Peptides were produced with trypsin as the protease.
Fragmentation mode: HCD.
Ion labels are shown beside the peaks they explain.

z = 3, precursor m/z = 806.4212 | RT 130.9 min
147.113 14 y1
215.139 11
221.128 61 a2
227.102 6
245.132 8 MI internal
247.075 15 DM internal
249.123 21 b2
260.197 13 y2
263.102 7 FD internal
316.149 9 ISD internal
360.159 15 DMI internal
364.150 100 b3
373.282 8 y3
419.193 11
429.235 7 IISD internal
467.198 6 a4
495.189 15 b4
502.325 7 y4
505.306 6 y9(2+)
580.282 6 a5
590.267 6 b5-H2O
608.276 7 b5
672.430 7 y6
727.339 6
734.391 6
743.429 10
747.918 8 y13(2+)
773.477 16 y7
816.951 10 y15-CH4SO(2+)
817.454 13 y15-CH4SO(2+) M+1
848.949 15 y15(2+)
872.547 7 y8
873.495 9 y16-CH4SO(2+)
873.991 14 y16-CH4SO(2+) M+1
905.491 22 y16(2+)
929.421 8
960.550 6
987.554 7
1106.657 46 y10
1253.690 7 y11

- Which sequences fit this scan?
  * TFDMIISDLQM(+15.99)PHVTGIELLK (0.99)